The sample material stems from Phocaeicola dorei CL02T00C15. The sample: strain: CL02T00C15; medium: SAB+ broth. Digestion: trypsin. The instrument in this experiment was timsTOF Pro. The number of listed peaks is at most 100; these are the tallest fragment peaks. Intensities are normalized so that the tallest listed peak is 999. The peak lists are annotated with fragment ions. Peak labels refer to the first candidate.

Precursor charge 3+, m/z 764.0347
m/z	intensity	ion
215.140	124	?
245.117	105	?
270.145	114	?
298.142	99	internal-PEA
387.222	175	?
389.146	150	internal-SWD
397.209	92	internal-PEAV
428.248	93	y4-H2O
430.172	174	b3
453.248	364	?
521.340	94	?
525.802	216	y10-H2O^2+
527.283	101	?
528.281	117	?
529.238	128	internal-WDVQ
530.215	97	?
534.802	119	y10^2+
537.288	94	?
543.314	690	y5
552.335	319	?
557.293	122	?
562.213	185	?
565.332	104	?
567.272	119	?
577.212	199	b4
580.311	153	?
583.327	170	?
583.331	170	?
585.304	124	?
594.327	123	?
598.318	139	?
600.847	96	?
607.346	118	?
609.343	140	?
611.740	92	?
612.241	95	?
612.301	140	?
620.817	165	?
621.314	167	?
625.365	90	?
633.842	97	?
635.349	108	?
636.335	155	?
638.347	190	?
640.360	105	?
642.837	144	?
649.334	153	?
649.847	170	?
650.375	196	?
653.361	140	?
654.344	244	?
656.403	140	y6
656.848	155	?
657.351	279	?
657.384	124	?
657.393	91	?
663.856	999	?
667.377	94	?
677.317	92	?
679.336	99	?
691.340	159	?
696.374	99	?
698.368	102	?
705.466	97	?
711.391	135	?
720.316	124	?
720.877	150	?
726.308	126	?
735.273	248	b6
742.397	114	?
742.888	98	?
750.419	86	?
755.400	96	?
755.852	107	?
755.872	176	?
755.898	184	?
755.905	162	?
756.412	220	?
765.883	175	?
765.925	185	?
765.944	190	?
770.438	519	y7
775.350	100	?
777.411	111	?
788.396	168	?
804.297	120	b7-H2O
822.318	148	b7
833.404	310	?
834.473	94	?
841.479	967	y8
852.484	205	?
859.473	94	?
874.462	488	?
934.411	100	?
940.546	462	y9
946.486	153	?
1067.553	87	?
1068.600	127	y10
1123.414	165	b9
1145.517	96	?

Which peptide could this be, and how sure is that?
1. NEWM[Oxidation]GTSWDVQVANLPEAVK | 0.99

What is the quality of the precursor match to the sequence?
Expected m/z 764.0318; deviation +3.8 ppm.